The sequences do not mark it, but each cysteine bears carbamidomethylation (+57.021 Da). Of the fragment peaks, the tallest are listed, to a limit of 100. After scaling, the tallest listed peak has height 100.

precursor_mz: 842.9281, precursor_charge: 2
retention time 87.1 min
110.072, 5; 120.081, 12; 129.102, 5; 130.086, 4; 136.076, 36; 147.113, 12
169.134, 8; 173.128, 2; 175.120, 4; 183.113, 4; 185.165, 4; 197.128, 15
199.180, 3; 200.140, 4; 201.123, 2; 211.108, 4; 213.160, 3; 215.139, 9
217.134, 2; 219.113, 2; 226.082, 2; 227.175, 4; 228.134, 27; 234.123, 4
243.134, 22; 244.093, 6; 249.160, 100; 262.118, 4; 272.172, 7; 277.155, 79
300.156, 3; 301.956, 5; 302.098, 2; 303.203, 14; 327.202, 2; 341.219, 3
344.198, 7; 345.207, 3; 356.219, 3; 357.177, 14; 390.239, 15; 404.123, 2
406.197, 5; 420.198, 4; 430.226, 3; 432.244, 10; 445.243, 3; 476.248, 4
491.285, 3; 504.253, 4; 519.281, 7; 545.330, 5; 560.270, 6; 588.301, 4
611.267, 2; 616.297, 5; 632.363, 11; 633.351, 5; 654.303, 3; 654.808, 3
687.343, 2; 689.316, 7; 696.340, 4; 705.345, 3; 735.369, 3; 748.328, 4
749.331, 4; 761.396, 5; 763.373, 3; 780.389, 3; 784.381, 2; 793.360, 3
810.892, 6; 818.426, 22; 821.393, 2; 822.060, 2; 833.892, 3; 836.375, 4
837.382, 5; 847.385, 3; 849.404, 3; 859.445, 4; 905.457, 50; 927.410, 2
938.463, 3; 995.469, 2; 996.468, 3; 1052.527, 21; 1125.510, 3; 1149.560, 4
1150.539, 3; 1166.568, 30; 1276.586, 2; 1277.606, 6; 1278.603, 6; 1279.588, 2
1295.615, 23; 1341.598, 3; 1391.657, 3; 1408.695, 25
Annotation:
m/z 147.11: y1 +K
m/z 303.20: y3 +GV
m/z 432.24: y4 +E
m/z 545.33: y5 +L
m/z 632.36: y6 +S
m/z 818.43: y8 +GE
m/z 905.46: y9 +S
m/z 1052.53: y10 +F
m/z 1166.57: y11 +N
m/z 1295.62: y12 +E
m/z 1408.70: y13 +L
m/z 277.16: b2 +YI
m/z 390.24: b3 +L
m/z 519.28: b4 +E
m/z 780.39: b6 +NF
m/z 129.10: y1-H2O
m/z 130.09: y1-NH3
m/z 1277.61: y12-H2O
m/z 1391.66: y13-NH3
m/z 696.34: y13-NH3++
m/z 616.30: b5-NH3
m/z 763.37: b6-NH3
m/z 249.16: a2
m/z 491.29: a4
m/z 173.13: int SL-CO
m/z 183.11: int SL-H2O
m/z 199.18: int IL-CO
m/z 201.12: int SL
m/z 215.14: int LE-CO
m/z 226.08: int EN-H2O
m/z 227.18: int IL
m/z 234.12: int NF-CO
m/z 243.13: int LE
m/z 244.09: int EN
m/z 262.12: int NF
m/z 300.16: int LEG
m/z 356.22: int ILE
m/z 357.18: int LEN
m/z 120.08: immonium F
m/z 136.08: immonium Y
m/z 1278.60: y12-H2O iso1
What it could be:
  YILENFSGESLEGVK: very high, 99%
PTMs: none
Formula: C76H117N17O26
Theoretical neutral mass: 1683.8356 Da
Precursor mass error: +3.6 ppm
Explained intensity: 71%
Backbone bonds with an ion: 11 of 14
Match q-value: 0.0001
Order taken from the database: Y1-I2, G8-E9, G13-V14

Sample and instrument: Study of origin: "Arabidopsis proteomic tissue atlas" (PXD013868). organism=Arabidopsis thaliana. The proteins underwent trypsin digestion. Instrument: Q Exactive HF; fragmentation: HCD.